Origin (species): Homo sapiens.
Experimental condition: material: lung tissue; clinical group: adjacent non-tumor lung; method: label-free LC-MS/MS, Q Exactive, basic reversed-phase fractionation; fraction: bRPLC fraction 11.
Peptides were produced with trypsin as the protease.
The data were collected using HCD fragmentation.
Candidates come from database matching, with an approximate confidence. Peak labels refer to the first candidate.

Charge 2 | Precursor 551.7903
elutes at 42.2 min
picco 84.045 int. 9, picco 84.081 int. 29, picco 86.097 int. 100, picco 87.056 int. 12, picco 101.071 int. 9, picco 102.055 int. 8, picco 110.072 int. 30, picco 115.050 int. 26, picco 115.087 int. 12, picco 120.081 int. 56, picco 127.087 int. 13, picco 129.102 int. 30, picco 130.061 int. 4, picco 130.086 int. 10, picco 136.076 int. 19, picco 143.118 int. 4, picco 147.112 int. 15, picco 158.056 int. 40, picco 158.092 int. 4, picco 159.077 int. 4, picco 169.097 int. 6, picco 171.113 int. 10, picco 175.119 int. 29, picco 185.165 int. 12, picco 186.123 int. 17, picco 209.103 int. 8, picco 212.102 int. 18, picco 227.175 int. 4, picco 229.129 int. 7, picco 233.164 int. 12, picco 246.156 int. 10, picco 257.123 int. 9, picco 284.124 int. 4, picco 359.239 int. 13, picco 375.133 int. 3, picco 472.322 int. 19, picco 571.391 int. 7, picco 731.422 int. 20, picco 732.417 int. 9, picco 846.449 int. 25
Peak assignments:
y(1) 175.119
y(2) 246.156
y(3) 359.239
y(4) 472.322
y(5) 571.391
y(6) 731.422
y(7) 846.449
b(1) 158.056
b(2) 257.123
y(1)-NH3 158.092
a(1) 130.061
a(2) 229.129
internal LL 227.175
internal VDC(cam) 375.133
immonium L/I 86.097
immonium N 87.056
Hits:
1) (carb)-NVDC(cam)VLLAR	near certain, 99%
Modifications: carbamylation on the N-terminus and carbamidomethylation on C4
Elemental formula: C45H79N15O15S
Calculated mass: 1101.5601 Da
Backbone bonds with an ion: 8 of 8
From protein: S-methyl-5'-thioadenosine phosphorylase (MTAP, Q13126)
Position in protein: 52-60
Species: Homo sapiens